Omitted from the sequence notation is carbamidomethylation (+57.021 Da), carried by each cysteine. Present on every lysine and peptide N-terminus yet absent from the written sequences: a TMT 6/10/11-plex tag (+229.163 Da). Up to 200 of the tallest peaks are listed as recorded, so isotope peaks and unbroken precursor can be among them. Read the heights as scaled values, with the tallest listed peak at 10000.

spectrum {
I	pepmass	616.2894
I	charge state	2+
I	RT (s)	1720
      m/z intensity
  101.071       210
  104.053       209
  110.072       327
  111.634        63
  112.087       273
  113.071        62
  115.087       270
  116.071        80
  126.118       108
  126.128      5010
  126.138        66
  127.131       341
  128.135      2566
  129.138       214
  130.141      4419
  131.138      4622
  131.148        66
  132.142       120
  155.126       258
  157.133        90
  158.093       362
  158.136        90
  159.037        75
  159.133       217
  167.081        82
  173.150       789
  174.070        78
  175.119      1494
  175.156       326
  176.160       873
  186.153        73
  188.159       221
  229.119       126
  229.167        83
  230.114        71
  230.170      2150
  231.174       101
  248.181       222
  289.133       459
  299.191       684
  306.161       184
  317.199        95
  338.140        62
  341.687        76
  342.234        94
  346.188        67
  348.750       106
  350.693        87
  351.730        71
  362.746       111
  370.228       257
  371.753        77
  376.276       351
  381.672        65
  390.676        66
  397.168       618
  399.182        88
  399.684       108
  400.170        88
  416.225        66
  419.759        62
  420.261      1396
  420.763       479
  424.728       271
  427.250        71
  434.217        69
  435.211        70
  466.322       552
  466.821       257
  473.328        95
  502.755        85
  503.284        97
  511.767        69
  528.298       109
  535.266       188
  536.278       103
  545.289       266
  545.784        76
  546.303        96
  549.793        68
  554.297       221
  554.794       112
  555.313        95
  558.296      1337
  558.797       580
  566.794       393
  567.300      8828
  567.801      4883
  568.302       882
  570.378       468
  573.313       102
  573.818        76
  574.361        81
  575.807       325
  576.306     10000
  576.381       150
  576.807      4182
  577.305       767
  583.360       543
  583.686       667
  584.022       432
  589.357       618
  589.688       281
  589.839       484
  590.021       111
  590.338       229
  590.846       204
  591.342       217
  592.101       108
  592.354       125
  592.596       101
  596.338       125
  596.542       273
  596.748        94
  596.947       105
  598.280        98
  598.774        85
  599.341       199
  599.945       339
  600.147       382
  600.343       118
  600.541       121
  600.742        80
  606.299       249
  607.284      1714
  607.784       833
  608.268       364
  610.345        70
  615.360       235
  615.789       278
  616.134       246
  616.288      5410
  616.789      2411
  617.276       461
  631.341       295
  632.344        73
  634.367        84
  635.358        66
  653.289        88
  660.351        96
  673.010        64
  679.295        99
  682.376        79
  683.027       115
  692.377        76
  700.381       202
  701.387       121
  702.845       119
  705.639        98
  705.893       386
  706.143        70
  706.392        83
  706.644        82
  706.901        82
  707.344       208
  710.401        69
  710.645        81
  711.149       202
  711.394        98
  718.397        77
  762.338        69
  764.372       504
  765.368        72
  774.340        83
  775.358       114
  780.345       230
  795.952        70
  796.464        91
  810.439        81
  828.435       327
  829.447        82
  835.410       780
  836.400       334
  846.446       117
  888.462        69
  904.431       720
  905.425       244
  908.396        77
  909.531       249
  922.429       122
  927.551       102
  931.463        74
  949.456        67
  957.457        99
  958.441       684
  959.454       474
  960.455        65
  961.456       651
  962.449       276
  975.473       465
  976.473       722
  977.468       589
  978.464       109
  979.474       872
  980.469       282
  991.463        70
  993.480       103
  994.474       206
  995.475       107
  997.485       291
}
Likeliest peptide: S(ph)AGTATQMR
Posterior probability: 0.99
Other possibilities: none
Elemental formula: C43[13C]4H84N14[15N]O19PS
Theoretical neutral mass: 1230.5631 Da
Order not shown by the fragments: none
Ions assigned: 567.300: p-H3PO4++, 616.288: p++, 126.128: tag reporter, 567.801: p-H3PO4++ isotope, 131.138: tag reporter, 130.141: tag reporter, 128.135: tag reporter, 616.789: p++ isotope, 230.170: cleaved tag, 607.284: p-H2O++, 175.119: y1+, 568.302: p-H3PO4++ 2nd isotope, 607.784: p-H2O++ isotope, 835.410: y8+, 397.168: b1+, 764.372: y7+, 289.133: y2-NH3+, 608.268: b4-H2O+, 158.093: y1-NH3+, 127.131: tag reporter, 828.435: b7-H3PO4+, 112.087: imm. R-NH3, 370.228: b2-H3PO4+, 606.299: y5+, 780.345: b6-H2O+, 129.138: tag reporter, 101.071: imm. Q, 104.053: imm. M, 707.344: y6+, 700.381: b6-H3PO4+, 599.341: b5-H3PO4+, 535.266: y4+, 306.161: y2+, 701.387: b6-H3PO4+ isotope, 132.142: tag reporter isotope, 600.343: b5-H3PO4+ isotope, 528.298: b4-H3PO4+, 126.118: tag reporter, 231.174: cleaved tag isotope, 679.295: b5-H2O+, 427.250: b3-H3PO4+, 230.114: internal AGT, 434.217: y3+, 131.148: tag reporter

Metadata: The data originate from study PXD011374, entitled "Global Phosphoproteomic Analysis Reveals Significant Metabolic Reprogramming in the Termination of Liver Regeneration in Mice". The biological material was derived from Mus musculus. Sample conditions: material: liver; extract: phosphopeptides (IMAC enrichment). Proteins were cut into peptides with trypsin. Setup: Q Exactive Plus, HCD.